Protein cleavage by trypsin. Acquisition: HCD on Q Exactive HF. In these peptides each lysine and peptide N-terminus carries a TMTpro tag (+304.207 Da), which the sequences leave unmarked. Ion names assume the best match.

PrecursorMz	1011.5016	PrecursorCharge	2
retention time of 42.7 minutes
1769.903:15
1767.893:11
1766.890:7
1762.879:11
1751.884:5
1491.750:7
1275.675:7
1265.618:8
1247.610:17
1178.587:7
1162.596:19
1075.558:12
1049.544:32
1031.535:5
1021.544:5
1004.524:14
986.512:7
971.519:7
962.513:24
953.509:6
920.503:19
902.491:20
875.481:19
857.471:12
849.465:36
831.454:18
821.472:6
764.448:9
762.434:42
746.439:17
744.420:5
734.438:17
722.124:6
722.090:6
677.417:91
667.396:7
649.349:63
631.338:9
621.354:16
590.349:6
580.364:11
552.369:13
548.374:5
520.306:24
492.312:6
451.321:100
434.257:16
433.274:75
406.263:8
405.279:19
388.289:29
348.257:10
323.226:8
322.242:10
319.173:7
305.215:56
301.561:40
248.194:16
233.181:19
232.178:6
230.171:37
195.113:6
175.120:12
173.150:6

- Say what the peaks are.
  305.215 cleaved tag; 405.279 a1; 433.274 b1; 451.321 y1; 492.312 a2; 520.306 b2; 580.364 y2; 621.354 a3; 631.338 b3-H2O; 649.349 b3; 677.417 y3; 734.438 a4; 744.420 b4-H2O; 746.439 y4-H3PO4; 762.434 b4; 821.472 a5; 831.454 b5-H2O; 849.465 b5; 875.481 y5-H3PO4; 902.491 b6-H2O; 920.503 b6; 962.513 prec-H3PO4²⁺; 1004.524 y6-H3PO4; 1021.544 a7; 1031.535 b7-H2O; 1049.544 b7; 1075.558 y7-H3PO4; 1162.596 y8-H3PO4; 1178.587 b8; 1247.610 b9-H3PO4; 1275.675 y9-H3PO4; 1491.750 y11-H3PO4

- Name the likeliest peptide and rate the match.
  QSELSAEES[Phospho]PEK
Conf.: confident, 99%

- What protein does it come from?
  Coiled-coil domain-containing protein 93 (Ccdc93, Q7TQK5), residues 297 to 308.

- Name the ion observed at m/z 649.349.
  The ion b3 accounts for m/z 649.349: the first 3 residues (QSE), charge 1+.